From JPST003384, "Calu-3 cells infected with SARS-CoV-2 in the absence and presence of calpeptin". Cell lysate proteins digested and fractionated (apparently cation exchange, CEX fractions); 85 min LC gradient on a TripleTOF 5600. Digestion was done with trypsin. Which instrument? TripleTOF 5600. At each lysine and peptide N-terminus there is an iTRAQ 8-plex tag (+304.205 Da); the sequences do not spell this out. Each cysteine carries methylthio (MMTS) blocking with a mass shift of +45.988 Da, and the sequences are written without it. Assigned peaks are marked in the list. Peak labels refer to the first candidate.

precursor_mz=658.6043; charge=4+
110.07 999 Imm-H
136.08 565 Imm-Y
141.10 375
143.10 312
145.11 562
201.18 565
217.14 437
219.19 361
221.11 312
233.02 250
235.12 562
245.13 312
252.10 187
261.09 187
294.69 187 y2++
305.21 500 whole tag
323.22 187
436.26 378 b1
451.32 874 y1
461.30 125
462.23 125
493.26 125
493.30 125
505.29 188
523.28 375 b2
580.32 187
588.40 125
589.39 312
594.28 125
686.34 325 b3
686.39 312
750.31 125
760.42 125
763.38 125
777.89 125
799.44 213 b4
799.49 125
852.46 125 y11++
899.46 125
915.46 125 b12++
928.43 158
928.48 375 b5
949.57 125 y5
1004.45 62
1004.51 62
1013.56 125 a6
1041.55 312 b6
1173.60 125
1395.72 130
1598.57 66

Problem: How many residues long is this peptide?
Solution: 16 amino acid residues.

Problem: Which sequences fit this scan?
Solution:
- MSYLELMEHPFFTLHK [0.99]

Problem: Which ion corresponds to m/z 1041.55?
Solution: m/z 1041.55 is b6: the first 6 residues (MSYLEL), charge 1+.